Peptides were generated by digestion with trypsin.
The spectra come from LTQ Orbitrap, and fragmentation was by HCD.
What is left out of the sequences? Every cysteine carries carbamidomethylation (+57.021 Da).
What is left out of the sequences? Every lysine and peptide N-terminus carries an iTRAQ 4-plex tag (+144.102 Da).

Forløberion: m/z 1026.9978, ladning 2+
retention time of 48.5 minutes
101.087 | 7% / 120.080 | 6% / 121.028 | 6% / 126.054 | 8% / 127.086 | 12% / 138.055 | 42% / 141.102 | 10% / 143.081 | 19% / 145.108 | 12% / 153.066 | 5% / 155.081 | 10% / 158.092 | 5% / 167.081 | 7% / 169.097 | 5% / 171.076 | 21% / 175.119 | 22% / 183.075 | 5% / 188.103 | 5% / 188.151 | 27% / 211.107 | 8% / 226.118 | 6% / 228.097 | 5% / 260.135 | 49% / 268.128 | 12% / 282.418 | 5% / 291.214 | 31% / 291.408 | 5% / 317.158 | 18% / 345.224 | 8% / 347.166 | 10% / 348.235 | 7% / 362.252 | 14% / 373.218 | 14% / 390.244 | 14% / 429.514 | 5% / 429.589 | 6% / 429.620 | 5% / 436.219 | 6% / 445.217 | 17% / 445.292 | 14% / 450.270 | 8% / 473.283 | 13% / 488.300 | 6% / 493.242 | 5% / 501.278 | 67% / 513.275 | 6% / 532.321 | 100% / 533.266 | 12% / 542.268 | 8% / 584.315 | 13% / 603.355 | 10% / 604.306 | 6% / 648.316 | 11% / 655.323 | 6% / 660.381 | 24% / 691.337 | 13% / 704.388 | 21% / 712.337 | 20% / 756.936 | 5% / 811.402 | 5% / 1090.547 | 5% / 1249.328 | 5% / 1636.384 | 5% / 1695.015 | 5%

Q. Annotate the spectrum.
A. 145.108 whole tag, 158.092 y1-NH3, 175.119 y1, 260.135 b1, 345.224 a2, 347.166 y3, 373.218 b2, 473.283 a3, 501.278 b3, 533.266 y5, 584.315 b4-CH4SO, 604.306 y6, 648.316 b4, 691.337 y7

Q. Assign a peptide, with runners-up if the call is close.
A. DIQM[Oxidation]TQSPSTLSASVGDR (very strong)

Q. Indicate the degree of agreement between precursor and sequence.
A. That is an error of -5.1 ppm, since the calculated m/z is 1027.0030.

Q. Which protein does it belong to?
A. Immunoglobulin kappa light chain (P0DOX7), residues 1 to 18; it is shared, with other genes numbering 1.

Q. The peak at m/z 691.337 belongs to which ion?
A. m/z 691.337 corresponds to y7, i.e. the last 7 residues (SASVGDR), charge 1+.